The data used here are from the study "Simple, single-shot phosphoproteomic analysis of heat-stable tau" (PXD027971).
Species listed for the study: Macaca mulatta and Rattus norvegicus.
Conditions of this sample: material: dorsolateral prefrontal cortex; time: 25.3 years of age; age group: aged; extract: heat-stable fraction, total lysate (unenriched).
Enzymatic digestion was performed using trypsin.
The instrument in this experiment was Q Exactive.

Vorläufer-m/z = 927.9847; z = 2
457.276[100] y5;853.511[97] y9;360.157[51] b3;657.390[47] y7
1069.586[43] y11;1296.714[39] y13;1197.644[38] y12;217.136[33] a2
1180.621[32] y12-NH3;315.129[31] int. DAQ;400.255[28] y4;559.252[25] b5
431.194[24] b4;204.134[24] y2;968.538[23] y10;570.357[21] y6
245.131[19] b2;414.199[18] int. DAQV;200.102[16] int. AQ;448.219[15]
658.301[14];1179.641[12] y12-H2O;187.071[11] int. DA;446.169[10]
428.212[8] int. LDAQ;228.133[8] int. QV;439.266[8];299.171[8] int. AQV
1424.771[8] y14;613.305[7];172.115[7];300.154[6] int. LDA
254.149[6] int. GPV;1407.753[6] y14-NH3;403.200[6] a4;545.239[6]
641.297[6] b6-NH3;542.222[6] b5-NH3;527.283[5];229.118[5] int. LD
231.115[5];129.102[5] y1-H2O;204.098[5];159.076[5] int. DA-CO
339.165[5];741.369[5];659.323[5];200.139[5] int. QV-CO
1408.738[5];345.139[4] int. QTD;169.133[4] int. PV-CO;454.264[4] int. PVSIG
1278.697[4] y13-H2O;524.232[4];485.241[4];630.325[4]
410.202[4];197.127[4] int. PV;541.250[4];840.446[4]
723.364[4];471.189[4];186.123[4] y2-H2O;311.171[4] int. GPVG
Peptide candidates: {"MLDAQVQTDPVSIGPVGK": "99%"}
Modifications: none
Molecular formula: C80H135N21O27S
Calculated mass: 1853.9557 Da
Matched intensity: 87%
Backbone bonds with an ion: 13 of 17
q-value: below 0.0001
Measured neutral mass: 1853.955 Da
Stretches of unproven order: M1-L2, P10-V11, P15-V16, G17-K18